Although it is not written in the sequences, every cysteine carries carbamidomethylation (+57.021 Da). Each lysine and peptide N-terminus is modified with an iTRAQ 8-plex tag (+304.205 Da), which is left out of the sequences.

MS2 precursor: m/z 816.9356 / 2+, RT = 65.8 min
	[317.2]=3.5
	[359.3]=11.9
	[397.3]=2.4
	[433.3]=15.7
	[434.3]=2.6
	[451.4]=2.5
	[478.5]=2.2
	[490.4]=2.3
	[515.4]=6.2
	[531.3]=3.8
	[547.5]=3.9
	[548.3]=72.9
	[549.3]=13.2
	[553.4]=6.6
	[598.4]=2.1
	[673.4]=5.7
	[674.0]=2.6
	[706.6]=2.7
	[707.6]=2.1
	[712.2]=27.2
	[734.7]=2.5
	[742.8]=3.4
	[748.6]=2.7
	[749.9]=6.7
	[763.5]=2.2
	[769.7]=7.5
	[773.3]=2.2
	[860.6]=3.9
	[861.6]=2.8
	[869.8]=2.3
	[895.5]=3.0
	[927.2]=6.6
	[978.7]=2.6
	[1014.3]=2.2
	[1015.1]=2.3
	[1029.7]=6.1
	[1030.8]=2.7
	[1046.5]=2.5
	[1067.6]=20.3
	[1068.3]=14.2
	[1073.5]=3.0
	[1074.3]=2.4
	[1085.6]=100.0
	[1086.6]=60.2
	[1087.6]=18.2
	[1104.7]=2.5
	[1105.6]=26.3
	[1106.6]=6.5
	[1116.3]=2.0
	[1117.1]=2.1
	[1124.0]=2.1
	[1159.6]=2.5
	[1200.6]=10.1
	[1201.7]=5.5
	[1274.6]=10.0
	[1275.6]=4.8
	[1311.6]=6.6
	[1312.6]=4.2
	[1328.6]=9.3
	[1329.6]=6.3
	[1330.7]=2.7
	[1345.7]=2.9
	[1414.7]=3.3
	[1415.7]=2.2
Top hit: QDPQCLLDLAR
Confidence in the match: secure
Competing matches: none
Modifications: only the fixed ones
Elemental formula: C62[13C]7H117N20[15N]O22S
Calculated monoisotopic mass: 1631.8608 Da
Error: -2.5 ppm
Intensity explained: 58%
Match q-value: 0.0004
Observed mass: 1631.857 Da
Annotation: y9 1085.6 | b2 548.3 | y9+i 1086.6 | y9-H2O 1067.6 | b1 433.3 | b2+i 549.3 | y3 359.3 | y10 1200.6 | b8 1274.6 | y10+i 1201.7 | b8+i 1275.6 | y7 860.6 | b2-NH3 531.3 | b1+i 434.3 | b7 1159.6 | b6 1046.5 | b4 773.3

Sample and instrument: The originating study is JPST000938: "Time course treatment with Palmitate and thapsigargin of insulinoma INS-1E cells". In terms of species, the sample is from Rattus rattus. Recorded for this sample: material: INS-1E insulinoma cells; strain: INS-1E. The digestion used trypsin. These are CID spectra acquired on LTQ Orbitrap Velos. Fragment tolerance: 0.5 m/z.